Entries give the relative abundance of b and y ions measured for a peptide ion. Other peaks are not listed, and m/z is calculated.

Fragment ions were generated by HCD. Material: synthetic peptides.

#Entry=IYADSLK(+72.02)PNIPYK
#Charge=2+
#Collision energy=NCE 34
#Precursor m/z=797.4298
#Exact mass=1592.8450
147.113 , 26 y1
277.155 , 43 b2
310.176 , 13 y2
348.192 , 9 b3
407.229 , 87 y3
463.219 , 4 b4
520.313 , 4 y4
550.251 , 8 b5
663.335 , 3 b6
731.409 , 100 y6
931.525 , 23 y7
1044.609 , 7 y8
1131.641 , 7 y9
1246.668 , 15 y10
1317.705 , 21 y11
1480.768 , 5 y12
//

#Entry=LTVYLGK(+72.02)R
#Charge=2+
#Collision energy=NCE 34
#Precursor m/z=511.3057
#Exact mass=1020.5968
175.119 , 43 y1
215.139 , 58 b2
314.207 , 2 b3
354.706 , 1 y5++
375.235 , 2 y2
432.257 , 51 y3
477.271 , 2 b4
545.341 , 56 y4
708.404 , 100 y5
807.472 , 79 y6
908.520 , 29 y7
//

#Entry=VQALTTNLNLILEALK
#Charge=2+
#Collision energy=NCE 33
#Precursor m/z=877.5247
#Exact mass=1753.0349
147.113 , 13 y1
228.134 , 100 b2
260.197 , 6 y2
299.171 , 92 b3
331.234 , 12 y3
412.255 , 6 b4
460.277 , 16 y4
573.361 , 25 y5
686.445 , 15 y6
799.529 , 9 y7
841.478 , 4 b8
913.572 , 25 y8
1026.656 , 13 y9
1140.699 , 15 y10
1181.689 , 27 b11
1241.746 , 31 y11
1342.794 , 36 y12
1455.878 , 16 y13
1526.915 , 20 y14
//

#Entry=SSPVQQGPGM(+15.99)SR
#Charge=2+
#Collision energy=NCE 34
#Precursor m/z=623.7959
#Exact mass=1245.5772
175.071 , 3 b2
175.119 , 18 y1
272.124 , 10 b3
371.193 , 16 b4
438.703 , 4 y8++
536.764 , 23 y10++
781.384 , 1 b8
876.399 , 100 y8
975.468 , 22 y9
1072.520 , 16 y10
//

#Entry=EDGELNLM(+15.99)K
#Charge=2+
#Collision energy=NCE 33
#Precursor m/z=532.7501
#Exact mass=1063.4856
147.113 , 38 y1
245.077 , 17 b2
294.148 , 67 y2
302.098 , 20 b3
317.683 , 2 y5++
407.232 , 43 y3
431.141 , 4 b4
521.275 , 78 y4
634.359 , 79 y5
763.402 , 10 y6
820.423 , 100 y7
935.450 , 12 y8
//

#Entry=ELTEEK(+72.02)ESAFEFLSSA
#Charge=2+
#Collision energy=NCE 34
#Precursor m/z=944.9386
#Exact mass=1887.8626
177.087 , 100 y2
243.134 , 35 b2
264.119 , 58 y3
344.182 , 11 b3
377.203 , 10 y4
473.224 , 19 b4
524.271 , 7 y5
545.251 , 6 b9++
602.267 , 27 b5
618.785 , 2 b10++
683.306 , 10 b11++
802.383 , 47 b6
931.425 , 52 b7
1018.458 , 36 b8
1089.495 , 79 b9
1236.563 , 40 b10
1365.606 , 30 b11
//

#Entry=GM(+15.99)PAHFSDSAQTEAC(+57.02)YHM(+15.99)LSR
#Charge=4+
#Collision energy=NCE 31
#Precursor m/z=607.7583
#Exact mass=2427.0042
175.119 , 45 y1
205.064 , 100 b2
262.151 , 19 y2
330.168 , 26 y5++
375.235 , 20 y3
411.700 , 35 y6++
473.690 , 8 b9++
491.715 , 5 y7++
509.208 , 4 b10++
510.213 , 7 b5
522.270 , 49 y4
527.234 , 4 y8++
562.240 , 3 y14+++
657.281 , 28 b6
659.329 , 31 y5
741.827 , 5 y12++
744.313 , 3 b7
785.343 , 6 y13++
822.393 , 28 y6
842.856 , 16 y14++
859.340 , 12 b8
946.372 , 13 b9
1017.409 , 17 b10
1185.999 , 1 y20++
//

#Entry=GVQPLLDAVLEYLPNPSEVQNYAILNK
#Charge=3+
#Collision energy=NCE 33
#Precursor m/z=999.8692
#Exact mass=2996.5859
147.113 , 54 y1
157.097 , 66 b2
244.166 , 11 y4++
261.156 , 64 y2
285.156 , 44 b3
374.240 , 82 y3
382.208 , 16 b4
487.324 , 48 y4
495.293 , 8 b5
558.361 , 41 y5
608.377 , 14 b6
688.364 , 46 y12++
721.424 , 27 y6
793.912 , 19 y14++
794.441 , 35 b8
835.467 , 44 y7
893.509 , 44 b9
963.526 , 48 y8
1006.593 , 14 b10
1062.594 , 51 y9
1102.583 , 8 y19++
1135.636 , 19 b11
1191.637 , 29 y10
1278.669 , 24 y11
1298.699 , 14 b12
1375.722 , 100 y12
1489.765 , 10 y13
1586.817 , 100 y14
//